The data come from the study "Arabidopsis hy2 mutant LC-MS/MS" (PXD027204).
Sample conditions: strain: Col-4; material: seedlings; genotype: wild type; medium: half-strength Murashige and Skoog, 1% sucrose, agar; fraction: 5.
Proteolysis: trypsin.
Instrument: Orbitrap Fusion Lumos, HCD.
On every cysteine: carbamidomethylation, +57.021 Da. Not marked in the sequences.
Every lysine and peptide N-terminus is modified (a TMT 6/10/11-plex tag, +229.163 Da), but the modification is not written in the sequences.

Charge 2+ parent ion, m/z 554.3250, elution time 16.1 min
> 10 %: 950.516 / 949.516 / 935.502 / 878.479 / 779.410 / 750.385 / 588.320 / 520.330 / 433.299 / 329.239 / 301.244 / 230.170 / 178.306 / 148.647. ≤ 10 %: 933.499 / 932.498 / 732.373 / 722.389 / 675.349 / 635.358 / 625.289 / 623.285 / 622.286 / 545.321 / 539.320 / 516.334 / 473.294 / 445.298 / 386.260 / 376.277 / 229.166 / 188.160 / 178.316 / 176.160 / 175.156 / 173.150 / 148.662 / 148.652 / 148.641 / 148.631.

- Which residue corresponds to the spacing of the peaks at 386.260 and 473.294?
  Gap 87.034: serine (S), residue mass 87.032.

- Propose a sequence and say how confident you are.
  - VGSDSGK - 0.99

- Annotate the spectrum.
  {"y(1)": 376.277, "y(2)": 433.299, "y(3)": 520.330, "y(4)": 635.358, "y(5)": 722.389, "y(6)": 779.410, "b(1)": 329.239, "b(2)": 386.260, "b(3)": 473.294, "b(4)": 588.320, "b(5)": 675.349, "b(6)": 732.373, "a(1)": 301.244, "a(3)": 445.298, "p-H2O^2": 545.321, "whole tag": 230.170}

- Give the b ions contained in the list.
  b1, b2, b3, b4, b5 and b6.